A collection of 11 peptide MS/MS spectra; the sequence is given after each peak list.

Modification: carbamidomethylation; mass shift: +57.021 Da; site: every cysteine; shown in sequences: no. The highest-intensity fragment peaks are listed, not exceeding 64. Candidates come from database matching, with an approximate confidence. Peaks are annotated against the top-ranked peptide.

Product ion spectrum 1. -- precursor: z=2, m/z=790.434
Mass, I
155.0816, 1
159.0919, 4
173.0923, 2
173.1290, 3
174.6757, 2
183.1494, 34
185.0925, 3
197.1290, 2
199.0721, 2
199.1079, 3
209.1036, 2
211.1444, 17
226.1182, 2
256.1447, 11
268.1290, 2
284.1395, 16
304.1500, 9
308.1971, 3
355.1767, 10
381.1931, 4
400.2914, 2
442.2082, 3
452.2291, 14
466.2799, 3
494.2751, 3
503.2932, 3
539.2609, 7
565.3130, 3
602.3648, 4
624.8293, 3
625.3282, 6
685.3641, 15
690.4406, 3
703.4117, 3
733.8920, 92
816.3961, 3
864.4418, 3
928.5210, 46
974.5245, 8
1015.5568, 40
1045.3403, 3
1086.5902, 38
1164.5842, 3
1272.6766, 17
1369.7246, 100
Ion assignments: imm. W at 159.09, a2+ at 183.15, int. SP at 185.09, b2+ at 211.14, int. PQ at 226.12, int. PW-CO at 256.14, int. PW at 284.14, b3+ at 308.20, int. PWA at 355.18, int. PPW at 381.19, int. PWAS at 442.21, int. PPWA at 452.23, a4+ at 466.28, b4+ at 494.28, y4+ at 503.29, int. PPWAS at 539.26, b5+ at 565.31, y5+ at 602.36, y12++ at 685.36, y6+ at 703.41, y13++ at 733.89, y8+ at 928.52, y9+ at 1015.56, y10+ at 1086.59, y11+ at 1272.68, y12+ at 1369.72
Best candidate: LPPWASPQTVQRLS
Posterior probability: 99%

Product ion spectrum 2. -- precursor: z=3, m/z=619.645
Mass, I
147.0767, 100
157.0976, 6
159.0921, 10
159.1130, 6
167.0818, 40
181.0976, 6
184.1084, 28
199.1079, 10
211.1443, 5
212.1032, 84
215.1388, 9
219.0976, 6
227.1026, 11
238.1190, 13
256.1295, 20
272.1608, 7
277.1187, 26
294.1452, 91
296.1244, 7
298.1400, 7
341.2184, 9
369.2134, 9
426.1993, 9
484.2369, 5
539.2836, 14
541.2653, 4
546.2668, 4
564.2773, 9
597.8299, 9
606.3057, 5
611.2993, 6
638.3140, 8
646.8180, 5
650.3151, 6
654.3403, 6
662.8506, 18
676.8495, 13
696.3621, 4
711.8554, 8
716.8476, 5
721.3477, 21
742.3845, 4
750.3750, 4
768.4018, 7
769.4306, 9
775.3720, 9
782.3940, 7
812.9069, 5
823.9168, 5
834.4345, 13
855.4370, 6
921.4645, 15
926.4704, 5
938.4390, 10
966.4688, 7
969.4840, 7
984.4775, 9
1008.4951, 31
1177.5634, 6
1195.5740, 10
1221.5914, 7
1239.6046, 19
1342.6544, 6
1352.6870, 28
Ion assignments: y1+ at 147.08, int. PT-H2O at 181.10, a2+ at 184.11, int. PT at 199.11, b2+ at 212.10, int. TL at 215.14, int. EP at 227.10, int. PSA-H2O at 238.12, int. PSA at 256.13, int. SAI at 272.16, y2-NH3+ at 277.12, y2+ at 294.15, int. PSAI at 369.21, int. PTLDH at 564.28, b6+ at 638.31, b11++ at 646.82, b13-H2O++ at 716.85, b7+ at 775.37, b14++ at 782.39, b8+ at 938.44, b10-H2O+ at 1177.56, b10+ at 1195.57
Best candidate: PNPTLDHYKEPSAIFQ
Posterior probability: 99%

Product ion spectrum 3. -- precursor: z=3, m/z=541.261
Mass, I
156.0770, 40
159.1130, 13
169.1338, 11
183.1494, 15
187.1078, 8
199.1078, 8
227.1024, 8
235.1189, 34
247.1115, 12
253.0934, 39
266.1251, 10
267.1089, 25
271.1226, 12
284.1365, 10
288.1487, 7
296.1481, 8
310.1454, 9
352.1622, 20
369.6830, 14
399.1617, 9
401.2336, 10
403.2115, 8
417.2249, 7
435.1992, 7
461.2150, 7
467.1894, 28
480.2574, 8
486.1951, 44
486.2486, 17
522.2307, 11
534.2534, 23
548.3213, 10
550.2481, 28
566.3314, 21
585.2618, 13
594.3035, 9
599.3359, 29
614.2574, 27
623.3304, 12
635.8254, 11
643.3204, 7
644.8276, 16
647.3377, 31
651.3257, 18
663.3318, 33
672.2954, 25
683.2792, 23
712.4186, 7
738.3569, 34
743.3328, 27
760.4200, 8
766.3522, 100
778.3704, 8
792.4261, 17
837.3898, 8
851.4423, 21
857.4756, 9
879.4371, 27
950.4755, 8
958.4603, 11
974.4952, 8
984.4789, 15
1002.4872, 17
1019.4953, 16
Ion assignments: y1+ at 156.08, y2-H2O+ at 266.13, y2-NH3+ at 267.11, y2+ at 284.14, b5++ at 310.15, y3+ at 399.16, b3+ at 435.20, y4+ at 486.20, b4+ at 522.23, y5+ at 585.26, y12-H2O++ at 663.33, y6+ at 672.30, a6+ at 738.36, y7+ at 743.33, b6+ at 766.35, a7+ at 851.44, b7+ at 879.44, b8+ at 950.48, b9-H2O+ at 1019.50
Best candidate: DYRSPFIASVSDQH
Posterior probability: 99%

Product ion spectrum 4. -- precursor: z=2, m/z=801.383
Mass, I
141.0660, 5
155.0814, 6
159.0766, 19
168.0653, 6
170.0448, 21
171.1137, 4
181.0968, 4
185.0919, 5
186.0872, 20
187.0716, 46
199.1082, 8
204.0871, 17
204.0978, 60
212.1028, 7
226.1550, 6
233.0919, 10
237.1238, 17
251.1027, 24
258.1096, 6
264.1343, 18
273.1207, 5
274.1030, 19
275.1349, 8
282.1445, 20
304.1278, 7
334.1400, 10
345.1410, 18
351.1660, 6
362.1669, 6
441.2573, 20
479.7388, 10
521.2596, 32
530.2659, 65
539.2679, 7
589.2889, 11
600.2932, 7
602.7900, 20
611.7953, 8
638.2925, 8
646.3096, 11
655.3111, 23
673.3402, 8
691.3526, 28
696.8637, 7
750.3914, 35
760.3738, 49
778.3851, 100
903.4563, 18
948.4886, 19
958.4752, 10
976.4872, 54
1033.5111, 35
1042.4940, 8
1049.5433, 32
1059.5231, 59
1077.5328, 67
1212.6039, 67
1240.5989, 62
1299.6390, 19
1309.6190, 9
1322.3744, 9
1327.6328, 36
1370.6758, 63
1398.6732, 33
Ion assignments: int. SA-H2O at 141.07, int. SA at 159.08, b2+ at 171.11, int. PT-H2O at 181.10, int. SP at 185.09, y2-H2O+ at 186.09, y2-NH3+ at 187.07, int. PT at 199.11, y2+ at 204.10, int. YS-H2O at 233.09, int. YS at 251.10, y3-NH3+ at 258.11, int. SAN at 273.12, y3+ at 275.13, y4-NH3+ at 345.14, y4+ at 362.17, b4+ at 441.26, b9-H2O++ at 479.74, b10-H2O++ at 530.27, b10++ at 539.27, b11-H2O++ at 611.80, b12-H2O++ at 655.31, b6-H2O+ at 673.34, b6+ at 691.35, a7+ at 750.39, b7-H2O+ at 760.37, b7+ at 778.39, a9+ at 948.49, b9-H2O+ at 958.48, b9+ at 976.49, a10+ at 1049.54, b10-H2O+ at 1059.52, b10+ at 1077.53, a11+ at 1212.60, b11+ at 1240.60, a12+ at 1299.64, b12-H2O+ at 1309.62, b12+ at 1327.63, a13+ at 1370.68, b13+ at 1398.67
Best candidate: LGNRYSSPTTYSANA
Posterior probability: 99%

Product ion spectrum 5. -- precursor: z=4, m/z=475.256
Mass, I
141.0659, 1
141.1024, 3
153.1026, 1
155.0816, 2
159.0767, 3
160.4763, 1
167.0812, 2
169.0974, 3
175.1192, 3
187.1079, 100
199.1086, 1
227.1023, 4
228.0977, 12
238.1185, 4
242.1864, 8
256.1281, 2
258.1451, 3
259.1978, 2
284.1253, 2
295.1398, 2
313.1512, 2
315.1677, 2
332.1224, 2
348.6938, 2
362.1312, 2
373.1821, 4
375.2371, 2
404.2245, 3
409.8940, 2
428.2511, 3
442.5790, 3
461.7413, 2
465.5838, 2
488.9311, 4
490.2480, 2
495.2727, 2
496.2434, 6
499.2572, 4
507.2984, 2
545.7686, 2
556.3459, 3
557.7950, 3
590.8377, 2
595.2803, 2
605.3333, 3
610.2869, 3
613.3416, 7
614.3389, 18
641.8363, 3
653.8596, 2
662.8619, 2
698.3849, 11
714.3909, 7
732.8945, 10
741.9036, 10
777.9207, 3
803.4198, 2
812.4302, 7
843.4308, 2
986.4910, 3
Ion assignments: int. AS-H2O at 141.07, int. GP at 155.08, int. AS at 159.08, y2-H2O+ at 169.10, y2+ at 187.11, int. PAS-H2O at 238.12, b2+ at 242.19, int. PAS at 256.13, y3+ at 258.15, int. ASGP at 313.15, int. KAD at 315.17, b13+++ at 409.89, b4+ at 428.25, b5+ at 556.35, b13-H2O++ at 605.33, b13++ at 614.34, b14-H2O++ at 653.86, b14++ at 662.86, b15++ at 698.38, b16-H2O++ at 732.89, b16++ at 741.90
Best candidate: IKADKADKAAASGPASASAPA
Posterior probability: 90%

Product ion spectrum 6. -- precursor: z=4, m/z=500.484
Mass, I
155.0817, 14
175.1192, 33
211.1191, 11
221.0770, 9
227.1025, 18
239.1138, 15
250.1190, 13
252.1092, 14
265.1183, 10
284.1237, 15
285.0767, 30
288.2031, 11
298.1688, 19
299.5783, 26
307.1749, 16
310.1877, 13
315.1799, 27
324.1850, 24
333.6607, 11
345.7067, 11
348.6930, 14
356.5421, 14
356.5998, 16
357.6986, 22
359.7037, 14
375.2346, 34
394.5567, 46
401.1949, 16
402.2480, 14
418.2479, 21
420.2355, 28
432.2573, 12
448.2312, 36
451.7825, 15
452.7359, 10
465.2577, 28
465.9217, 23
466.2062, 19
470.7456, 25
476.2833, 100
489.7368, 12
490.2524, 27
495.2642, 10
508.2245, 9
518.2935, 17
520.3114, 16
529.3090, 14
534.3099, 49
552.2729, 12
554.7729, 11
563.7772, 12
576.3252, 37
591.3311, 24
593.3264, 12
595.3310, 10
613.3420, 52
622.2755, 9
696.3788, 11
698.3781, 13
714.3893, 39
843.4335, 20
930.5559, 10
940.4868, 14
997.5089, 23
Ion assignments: b6-H2O++ at 348.69, b6++ at 357.70, b8++ at 470.75, b9-H2O++ at 490.25, b10-H2O++ at 554.77, b10++ at 563.78, b6-H2O+ at 696.38, b6+ at 714.39, b7+ at 843.43, b8+ at 940.49, b9+ at 997.51
Best candidate: VKETQQEPGEESPVPSEE
Posterior probability: 90%

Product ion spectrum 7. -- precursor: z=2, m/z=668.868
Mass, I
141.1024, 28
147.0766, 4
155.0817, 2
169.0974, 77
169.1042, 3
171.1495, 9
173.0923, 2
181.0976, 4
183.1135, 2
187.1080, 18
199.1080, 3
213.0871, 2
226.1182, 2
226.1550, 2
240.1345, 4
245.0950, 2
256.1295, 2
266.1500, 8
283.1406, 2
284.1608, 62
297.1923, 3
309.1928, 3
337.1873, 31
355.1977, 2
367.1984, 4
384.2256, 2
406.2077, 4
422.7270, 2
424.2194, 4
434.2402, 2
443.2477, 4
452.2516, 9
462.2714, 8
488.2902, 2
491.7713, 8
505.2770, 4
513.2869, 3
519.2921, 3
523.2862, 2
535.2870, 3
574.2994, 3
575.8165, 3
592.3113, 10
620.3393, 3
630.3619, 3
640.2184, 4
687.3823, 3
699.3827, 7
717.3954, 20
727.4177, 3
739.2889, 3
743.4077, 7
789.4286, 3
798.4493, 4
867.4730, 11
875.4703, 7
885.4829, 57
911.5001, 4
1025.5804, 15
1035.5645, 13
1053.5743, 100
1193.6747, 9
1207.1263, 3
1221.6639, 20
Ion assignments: int. GP at 155.08, y2-H2O+ at 169.10, y2+ at 187.11, b2-NH3+ at 199.11, int. APA at 240.13, int. GPT at 256.13, y3-H2O+ at 266.15, y3+ at 284.16, y4-H2O+ at 337.19, y4+ at 355.20, int. PTPA at 367.20, b9-H2O++ at 434.24, b9++ at 443.25, y5+ at 452.25, b4+ at 462.27, b10++ at 491.77, int. PAPAPA at 505.28, b5+ at 519.29, y6+ at 523.29, int. PTPAPA at 535.29, b12++ at 575.82, y7+ at 620.34, b7-H2O+ at 699.38, b7+ at 717.40, b9-H2O+ at 867.47, y10+ at 875.47, b9+ at 885.48, a11+ at 1025.58, b11-H2O+ at 1035.56, b11+ at 1053.57, a13+ at 1193.67, b13+ at 1221.66
Best candidate: KSFVGPTPAPAPAP
Posterior probability: 99%

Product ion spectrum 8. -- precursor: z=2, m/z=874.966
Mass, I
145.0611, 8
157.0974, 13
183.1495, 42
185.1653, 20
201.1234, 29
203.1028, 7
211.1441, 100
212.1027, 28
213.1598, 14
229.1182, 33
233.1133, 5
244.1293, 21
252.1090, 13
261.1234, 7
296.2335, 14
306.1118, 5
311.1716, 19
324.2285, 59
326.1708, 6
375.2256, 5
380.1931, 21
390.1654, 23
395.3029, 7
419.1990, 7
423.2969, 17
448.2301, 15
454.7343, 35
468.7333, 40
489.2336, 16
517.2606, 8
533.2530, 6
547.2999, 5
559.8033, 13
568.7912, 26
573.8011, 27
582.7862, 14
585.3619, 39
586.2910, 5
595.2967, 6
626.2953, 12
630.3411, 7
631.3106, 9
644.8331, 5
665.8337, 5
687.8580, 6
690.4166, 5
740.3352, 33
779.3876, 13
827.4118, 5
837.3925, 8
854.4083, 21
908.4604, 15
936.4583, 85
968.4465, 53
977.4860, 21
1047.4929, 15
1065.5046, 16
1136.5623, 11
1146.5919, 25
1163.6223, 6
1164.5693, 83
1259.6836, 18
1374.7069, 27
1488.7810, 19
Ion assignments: y2-H2O+ at 145.06, a2+ at 201.12, b2+ at 229.12, y3-H2O+ at 244.13, int. NPV at 311.17, int. PLI at 324.23, b3+ at 326.17, y4+ at 375.23, int. EPY at 390.17, int. VPLI at 423.30, int. VHNP at 448.23, b4+ at 489.23, b9++ at 533.25, b10++ at 582.79, y6+ at 585.36, int. PYEVH at 626.30, b11++ at 631.31, b12++ at 687.86, int. PYEVHN at 740.34, b7+ at 854.41, b8+ at 968.45, b9-H2O+ at 1047.49, b9+ at 1065.50, b10+ at 1164.57, b12+ at 1374.71
Best candidate: VEPYEVHNPVPLIVGS
Posterior probability: 99%

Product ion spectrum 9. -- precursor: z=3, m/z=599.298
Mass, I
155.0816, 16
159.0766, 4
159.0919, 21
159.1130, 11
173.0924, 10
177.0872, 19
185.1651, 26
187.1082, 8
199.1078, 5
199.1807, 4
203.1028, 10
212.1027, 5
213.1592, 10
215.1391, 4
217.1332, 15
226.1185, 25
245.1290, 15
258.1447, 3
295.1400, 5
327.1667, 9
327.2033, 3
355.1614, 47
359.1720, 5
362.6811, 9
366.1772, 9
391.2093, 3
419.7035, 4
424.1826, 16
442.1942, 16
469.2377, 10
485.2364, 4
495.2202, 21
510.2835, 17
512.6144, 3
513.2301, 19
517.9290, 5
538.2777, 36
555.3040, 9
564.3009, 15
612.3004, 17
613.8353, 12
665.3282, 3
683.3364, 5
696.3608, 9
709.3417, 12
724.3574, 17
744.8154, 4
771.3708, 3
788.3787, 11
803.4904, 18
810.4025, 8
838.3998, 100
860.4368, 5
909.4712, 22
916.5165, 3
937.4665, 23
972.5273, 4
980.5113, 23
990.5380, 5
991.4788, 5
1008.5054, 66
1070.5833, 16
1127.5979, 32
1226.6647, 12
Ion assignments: y2-H2O+ at 159.08, imm. W at 159.09, y2+ at 177.09, int. APG at 226.12, y3-H2O+ at 258.14, int. PGAE at 355.16, b5++ at 362.68, b3+ at 391.21, b6++ at 419.70, int. PGAES at 442.19, b7++ at 469.24, a4+ at 510.28, int. PGAESA at 513.23, b4+ at 538.28, a5+ at 696.36, b5+ at 724.36, y9+ at 788.38, b15++ at 810.40, b6+ at 838.40, a7+ at 909.47, b7+ at 937.47, a8+ at 980.51, b8-NH3+ at 991.48, b8+ at 1008.51
Best candidate: RSFFWNVAPGAESAVAS
Posterior probability: 90%

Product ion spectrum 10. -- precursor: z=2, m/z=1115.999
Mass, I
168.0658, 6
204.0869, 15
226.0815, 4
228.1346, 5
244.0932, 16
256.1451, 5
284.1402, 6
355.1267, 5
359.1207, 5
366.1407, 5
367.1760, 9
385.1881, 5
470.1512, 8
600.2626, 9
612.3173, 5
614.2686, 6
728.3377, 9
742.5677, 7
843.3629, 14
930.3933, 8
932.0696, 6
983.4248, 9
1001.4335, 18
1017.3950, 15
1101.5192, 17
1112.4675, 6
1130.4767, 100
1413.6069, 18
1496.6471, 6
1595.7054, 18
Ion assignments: int. NE-H2O at 226.08, b3+ at 228.13, int. NE at 244.09, int. PW-CO at 256.15, int. PW at 284.14, int. NED at 359.12, int. PWT-H2O at 367.18, int. PWT at 385.19, y5-H2O+ at 600.26, int. PWTVQ at 612.32, b12++ at 614.27, b7+ at 728.34, b8+ at 843.36, b9+ at 930.39, b10-H2O+ at 983.42, b10+ at 1001.43, y9+ at 1101.52, b11-H2O+ at 1112.47, b11+ at 1130.48, b13+ at 1413.61, b14-H2O+ at 1496.65, b15-H2O+ at 1595.71
Best candidate: IGGDTHFDSAEPWTVQNEDL
Posterior probability: 90%

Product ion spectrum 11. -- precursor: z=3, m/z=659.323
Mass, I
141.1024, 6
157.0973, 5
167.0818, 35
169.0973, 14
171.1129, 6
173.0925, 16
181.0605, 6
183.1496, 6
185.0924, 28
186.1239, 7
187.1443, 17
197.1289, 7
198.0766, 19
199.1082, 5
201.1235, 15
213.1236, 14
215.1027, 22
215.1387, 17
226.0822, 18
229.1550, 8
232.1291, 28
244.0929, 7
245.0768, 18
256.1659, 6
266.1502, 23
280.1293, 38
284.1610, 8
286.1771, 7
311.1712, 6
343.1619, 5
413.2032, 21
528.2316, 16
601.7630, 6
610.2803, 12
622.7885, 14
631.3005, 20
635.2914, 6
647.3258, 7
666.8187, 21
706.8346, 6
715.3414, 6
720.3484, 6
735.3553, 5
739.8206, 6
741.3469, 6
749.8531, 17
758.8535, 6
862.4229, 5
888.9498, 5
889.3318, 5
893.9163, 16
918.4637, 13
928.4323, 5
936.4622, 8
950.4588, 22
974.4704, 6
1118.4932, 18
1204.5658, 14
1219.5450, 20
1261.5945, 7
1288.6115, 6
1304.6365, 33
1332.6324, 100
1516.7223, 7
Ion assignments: a2+ at 187.14, b2-H2O+ at 197.13, y2-NH3+ at 215.10, b2+ at 215.14, y2+ at 232.13, int. PSV-H2O at 266.15, int. PSV at 284.16, b3-H2O+ at 311.17, y3-H2O+ at 343.16, int. PSVE at 413.20, b12-NH3++ at 622.79, b12++ at 631.30, b13++ at 666.82, b14-NH3++ at 706.83, b14++ at 715.34, b15-H2O++ at 749.85, b15++ at 758.85, b11+ at 1204.57, b12+ at 1261.59, a13+ at 1304.64, b13+ at 1332.63, b15+ at 1516.72
Best candidate: ITNNQDFRGSAGAPSVENV
Posterior probability: 90%

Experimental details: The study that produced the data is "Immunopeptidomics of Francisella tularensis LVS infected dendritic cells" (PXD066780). Was there a digestion step? No, the peptides were measured without protease treatment. Spectra were acquired on Q Exactive.